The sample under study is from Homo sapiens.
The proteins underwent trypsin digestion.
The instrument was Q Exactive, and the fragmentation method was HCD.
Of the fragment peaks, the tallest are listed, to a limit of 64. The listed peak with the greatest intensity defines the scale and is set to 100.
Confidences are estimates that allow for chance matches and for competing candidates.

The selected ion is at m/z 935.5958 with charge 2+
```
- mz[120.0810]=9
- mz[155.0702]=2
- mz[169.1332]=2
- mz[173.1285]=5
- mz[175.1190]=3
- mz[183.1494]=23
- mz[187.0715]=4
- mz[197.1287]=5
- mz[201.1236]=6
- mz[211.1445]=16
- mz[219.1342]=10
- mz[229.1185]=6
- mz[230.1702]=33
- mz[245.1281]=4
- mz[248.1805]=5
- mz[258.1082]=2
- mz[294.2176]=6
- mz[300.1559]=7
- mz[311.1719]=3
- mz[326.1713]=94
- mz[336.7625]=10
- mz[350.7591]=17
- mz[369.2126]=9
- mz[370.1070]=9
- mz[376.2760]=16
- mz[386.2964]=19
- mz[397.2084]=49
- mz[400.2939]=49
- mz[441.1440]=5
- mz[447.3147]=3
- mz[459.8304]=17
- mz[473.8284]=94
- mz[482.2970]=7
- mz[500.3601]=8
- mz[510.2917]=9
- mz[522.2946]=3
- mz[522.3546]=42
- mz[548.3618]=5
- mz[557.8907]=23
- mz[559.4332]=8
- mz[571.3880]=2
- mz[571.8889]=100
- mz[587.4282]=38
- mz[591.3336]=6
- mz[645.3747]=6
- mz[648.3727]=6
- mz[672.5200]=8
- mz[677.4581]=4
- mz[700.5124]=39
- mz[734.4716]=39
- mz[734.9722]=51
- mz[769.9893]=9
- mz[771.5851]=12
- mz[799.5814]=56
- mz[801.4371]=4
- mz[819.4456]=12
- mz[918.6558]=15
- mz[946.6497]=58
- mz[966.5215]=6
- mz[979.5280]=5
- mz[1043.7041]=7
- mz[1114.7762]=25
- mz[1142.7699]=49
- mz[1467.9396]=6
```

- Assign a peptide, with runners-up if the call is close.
  [TMT6plex]-K[TMT6plex]LVFPVPLDALSL
Certainty: 0.99
Close rivals: n/a

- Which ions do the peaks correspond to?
  imm. F 120.0810, y2-18 201.1236, y2 219.1342, tag ion 230.1702, int. LDA 300.1559, int. PLD 326.1713, int. PLDA 397.2084, int. PLDAL 510.2917, int. PVPLD 522.2946, a1 559.4332, b6^2 571.8889, b1 587.4282, a2 672.5200, b2 700.5124, b9^2 734.4716, b9^2 isotope 734.9722, b10^2 769.9893, a3 771.5851, b3 799.5814, a4 918.6558, b4 946.6497, b5 1043.7041, a6 1114.7762, b6 1142.7699, b9 1467.9396

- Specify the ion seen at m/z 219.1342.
  m/z 219.1342 is due to y2, that is, the last 2 residues (SL), charge 1+.

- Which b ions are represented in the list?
  b1, b2, b3, b4, b5, b6, b9 and b10.